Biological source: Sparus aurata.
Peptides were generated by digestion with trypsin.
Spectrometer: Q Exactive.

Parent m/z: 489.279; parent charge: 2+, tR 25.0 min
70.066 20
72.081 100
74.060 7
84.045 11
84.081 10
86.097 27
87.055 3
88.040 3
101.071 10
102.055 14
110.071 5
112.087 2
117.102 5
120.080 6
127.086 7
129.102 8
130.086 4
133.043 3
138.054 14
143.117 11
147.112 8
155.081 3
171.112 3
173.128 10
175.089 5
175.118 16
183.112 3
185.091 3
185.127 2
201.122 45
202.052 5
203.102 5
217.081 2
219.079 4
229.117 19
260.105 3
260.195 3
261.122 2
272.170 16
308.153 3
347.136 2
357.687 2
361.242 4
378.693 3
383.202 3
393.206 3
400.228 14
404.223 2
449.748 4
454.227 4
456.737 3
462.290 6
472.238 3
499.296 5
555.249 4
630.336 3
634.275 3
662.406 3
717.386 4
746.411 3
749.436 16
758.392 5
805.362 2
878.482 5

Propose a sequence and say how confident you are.
VESTVTTIK (prob. 0.99)

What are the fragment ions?
imm. V = 72.081 | imm. T = 74.060 | imm. E-H2O = 84.045 | imm. K-NH3 = 84.081 | imm. L/I = 86.097 | imm. E = 102.055 | y1-H2O+ = 129.102 | y1-NH3+ = 130.086 | y1+ = 147.112 | int. TT-H2O = 185.091 | a2+ = 201.122 | int. TT = 203.102 | int. ES = 217.081 | b2+ = 229.117 | y2+ = 260.195 | y3+ = 361.242 | y4+ = 462.290 | y6+ = 662.406 | y7+ = 749.436 | y8+ = 878.482

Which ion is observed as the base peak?
That peak, m/z 72.081, is imm. V: the immonium ion of valine.

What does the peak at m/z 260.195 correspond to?
You are looking at y2+ at m/z 260.195, which corresponds to the last 2 residues (IK), charge 1+.